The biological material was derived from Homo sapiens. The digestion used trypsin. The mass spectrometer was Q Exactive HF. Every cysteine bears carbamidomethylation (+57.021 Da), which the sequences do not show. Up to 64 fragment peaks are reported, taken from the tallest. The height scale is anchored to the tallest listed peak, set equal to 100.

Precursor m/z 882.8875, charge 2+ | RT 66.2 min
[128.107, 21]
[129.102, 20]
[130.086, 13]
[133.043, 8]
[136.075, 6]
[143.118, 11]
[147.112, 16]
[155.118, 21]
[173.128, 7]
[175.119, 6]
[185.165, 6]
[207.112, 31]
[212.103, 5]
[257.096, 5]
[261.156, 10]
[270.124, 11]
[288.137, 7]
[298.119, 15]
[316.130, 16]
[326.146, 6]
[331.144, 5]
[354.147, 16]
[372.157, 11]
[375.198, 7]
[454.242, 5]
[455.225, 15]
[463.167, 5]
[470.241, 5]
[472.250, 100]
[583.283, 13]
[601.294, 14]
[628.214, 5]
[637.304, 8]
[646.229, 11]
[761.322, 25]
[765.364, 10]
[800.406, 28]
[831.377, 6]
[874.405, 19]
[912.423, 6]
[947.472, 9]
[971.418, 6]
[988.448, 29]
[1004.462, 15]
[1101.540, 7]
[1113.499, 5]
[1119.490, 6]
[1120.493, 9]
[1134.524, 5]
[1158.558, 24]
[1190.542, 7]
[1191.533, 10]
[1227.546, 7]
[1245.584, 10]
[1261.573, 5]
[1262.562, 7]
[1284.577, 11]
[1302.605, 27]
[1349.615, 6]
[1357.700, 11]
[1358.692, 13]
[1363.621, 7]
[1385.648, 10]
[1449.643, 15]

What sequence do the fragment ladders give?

Precursor at m/z 882.8875 and 2+, hence neutral mass 1763.760 Da.

In the y series, reading runs from the C-terminus and begins at water plus a proton (19.018):
y1 147.112: +128.094 = K
y2 261.156: +114.044 = N
y3 375.198: +114.042 = N
y4 472.250: +97.052 = P
y5 601.294: +129.044 = E
y6 761.322: +160.028 = C(+57.02)
y7 874.405: +113.083 = L/I
y8 988.448: +114.043 = N
y9 1101.540: +113.092 = L/I
y10 1158.558: +57.018 = G
y11 1245.584: +87.026 = S
y12 1302.605: +57.021 = G
y13 1449.643: +147.038 = M(+15.99)
Remaining mass between the last y ion and MH+: 315.12 = tentatively E + W, order unknown

b ladder, starting at 1.007 for a proton, read from the N-terminus:
b2 316.130: +315.123 = tentatively E + W, order unknown
b3 463.167: +147.037 = M(+15.99)
b(n) 1004.462: +541.295 = a gap (residues unknown)

So far the sequence reads [315.123]M[Oxidation]GSGLNLCEPNNK, with masses in place of the unread parts. Leu and Ile weigh the same, so both are written L.

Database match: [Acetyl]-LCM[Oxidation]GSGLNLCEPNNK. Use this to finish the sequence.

315.123: [Acetyl]-LC[Carbamidomethyl], 315.125 by calculation
Whole peptide: calculated 1763.764 Da, measured 1763.760.

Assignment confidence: high
Assigned peaks: 128.107 a1, 129.102 y1-H2O, 130.086 y1-NH3, 133.043 imm(C(cam)), 147.112 y1, 212.103 internal PN, 261.156 y2, 288.137 a2, 298.119 b2-H2O, 316.130 b2, 326.146 internal PNN, 375.198 y3, 454.242 y4-H2O, 455.225 y4-NH3, 463.167 b3, 472.250 y4, 583.283 y5-H2O, 601.294 y5, 646.229 b6-H2O, 761.322 y6, 874.405 y7, 971.418 y8-NH3, 988.448 y8, 1004.462 b9, 1101.540 y9, 1158.558 y10, 1245.584 y11, 1302.605 y12, 1385.648 y13-CH4SO, 1449.643 y13